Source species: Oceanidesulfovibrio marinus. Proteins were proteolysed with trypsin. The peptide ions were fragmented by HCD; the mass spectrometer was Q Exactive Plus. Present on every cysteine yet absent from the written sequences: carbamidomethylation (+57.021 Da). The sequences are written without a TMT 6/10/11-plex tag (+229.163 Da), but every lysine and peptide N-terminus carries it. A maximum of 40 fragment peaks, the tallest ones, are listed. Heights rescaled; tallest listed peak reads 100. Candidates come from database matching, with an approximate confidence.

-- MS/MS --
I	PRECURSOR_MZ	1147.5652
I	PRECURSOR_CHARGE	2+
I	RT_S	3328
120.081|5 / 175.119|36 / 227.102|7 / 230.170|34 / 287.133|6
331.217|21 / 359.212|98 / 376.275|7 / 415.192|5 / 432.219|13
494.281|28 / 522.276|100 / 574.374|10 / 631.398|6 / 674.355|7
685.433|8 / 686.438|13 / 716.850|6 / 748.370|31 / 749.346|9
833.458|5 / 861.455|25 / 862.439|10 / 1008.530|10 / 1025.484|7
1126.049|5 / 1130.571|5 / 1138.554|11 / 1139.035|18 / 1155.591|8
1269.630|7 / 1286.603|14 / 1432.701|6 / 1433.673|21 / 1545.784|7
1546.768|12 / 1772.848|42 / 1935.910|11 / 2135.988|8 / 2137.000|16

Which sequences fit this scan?
EYPEIFFNYLSTEQER
Assignment confidence: 99%
Runners-up: none

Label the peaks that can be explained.
175.119: y1, 432.219: y3, 749.346: y6, 1025.484: y8, 1286.603: y10, 1433.673: y11, 1546.768: y12, 1772.848: y14, 1935.910: y15, 359.212: b1, 522.276: b2, 748.370: b4, 861.455: b5, 1008.530: b6, 1155.591: b7, 1269.630: b8, 1432.701: b9, 1545.784: b10, 287.133: y2-NH3, 415.192: y3-NH3, 331.217: a1, 494.281: a2, 833.458: a5, 1138.554: parent-H2O++, 1139.035: parent-NH3++, 227.102: int PE, 120.081: immonium F, 230.170: tag ion

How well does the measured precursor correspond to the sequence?
Theoretical m/z = 1147.5626, thus error = +2.3 ppm.

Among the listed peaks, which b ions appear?
b1, b2, b4, b5, b6, b7, b8, b9 and b10.

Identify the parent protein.
Choline dehydrogenase (betA, A0ABX6NM91), residues 403 to 418.